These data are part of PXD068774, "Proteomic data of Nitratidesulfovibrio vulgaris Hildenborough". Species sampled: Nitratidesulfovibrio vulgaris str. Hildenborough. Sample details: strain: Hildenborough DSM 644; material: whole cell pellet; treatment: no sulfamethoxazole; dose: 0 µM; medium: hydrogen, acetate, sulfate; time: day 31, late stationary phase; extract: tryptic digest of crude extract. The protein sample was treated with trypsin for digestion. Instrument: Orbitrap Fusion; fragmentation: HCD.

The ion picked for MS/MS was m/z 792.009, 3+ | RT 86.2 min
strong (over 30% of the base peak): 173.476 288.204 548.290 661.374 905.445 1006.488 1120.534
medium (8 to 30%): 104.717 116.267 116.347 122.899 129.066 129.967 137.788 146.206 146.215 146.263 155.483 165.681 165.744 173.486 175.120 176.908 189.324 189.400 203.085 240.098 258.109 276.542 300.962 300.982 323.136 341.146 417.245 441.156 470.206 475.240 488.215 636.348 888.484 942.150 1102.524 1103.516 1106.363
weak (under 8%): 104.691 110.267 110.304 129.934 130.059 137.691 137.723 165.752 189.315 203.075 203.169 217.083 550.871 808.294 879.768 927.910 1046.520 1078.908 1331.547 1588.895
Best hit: EQTFC(cam)C(cam)GGGSGLNTDEIMELR - high
Modifications: carbamidomethylation on C5 and carbamidomethylation on C6; Elemental formula: C95H152N28O37S3; Cleavages seen: 9 of 20; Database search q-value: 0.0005; Protein match: Reductase, iron-sulfur binding subunit, putative (DVU_1289, Q72CJ4); Protein positions: 435-455; Precursor neutral mass: 2373.005 Da
Matched peaks: 175.120 -> y1, 288.204 -> y2, 417.245 -> y3, 548.290 -> y4, 661.374 -> y5, 905.445 -> y7, 1006.488 -> y8, 1120.534 -> y9, 258.109 -> b2, 1102.524 -> y9-H2O, 1103.516 -> y9-NH3, 240.098 -> b2-H2O, 341.146 -> b3-H2O, 488.215 -> b4-H2O, 217.083 -> TD internal